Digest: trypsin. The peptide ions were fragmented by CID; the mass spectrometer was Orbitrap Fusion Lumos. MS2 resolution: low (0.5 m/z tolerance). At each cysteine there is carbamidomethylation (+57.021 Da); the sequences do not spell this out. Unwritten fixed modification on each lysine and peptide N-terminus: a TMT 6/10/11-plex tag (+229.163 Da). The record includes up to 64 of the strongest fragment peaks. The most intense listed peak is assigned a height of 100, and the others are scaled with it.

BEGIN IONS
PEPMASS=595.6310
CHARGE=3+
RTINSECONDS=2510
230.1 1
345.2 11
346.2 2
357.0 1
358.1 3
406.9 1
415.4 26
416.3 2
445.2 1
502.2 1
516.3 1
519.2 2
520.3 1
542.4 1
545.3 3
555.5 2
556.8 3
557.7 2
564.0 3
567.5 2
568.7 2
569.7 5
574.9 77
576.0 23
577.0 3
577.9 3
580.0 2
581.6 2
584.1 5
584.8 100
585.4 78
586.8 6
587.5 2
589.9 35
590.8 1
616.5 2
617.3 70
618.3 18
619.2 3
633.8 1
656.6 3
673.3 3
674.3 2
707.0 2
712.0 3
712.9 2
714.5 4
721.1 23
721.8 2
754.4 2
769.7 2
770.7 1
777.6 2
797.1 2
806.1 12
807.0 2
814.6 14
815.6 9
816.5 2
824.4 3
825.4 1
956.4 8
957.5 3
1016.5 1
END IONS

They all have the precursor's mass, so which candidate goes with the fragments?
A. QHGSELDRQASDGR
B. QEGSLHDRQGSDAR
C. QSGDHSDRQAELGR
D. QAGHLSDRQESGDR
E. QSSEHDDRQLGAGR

Selected: C, QSGDHSDRQAELGR. How many b and y ions does each candidate match? 7 for A, 8 for B, 18 for C, 5 for D and 7 for E.

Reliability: 0.99
Explained peaks:
* 345.2 = y3
* 358.1 = b1
* 415.4 = y7 2+
* 545.3 = y5
* 556.8 = b8 2+
* 584.8 = y10 2+
* 589.9 = precursor-H2O 3+
* 617.3 = b4
* 618.3 = b4 isotope
* 673.3 = y6
* 674.3 = y6 isotope
* 714.5 = y13 2+
* 721.1 = b11 2+
* 777.6 = b12 2+
* 806.1 = b13 2+
* 824.4 = b6-NH3
* 825.4 = b6-NH3 isotope
* 956.4 = b7
* 957.5 = b7 isotope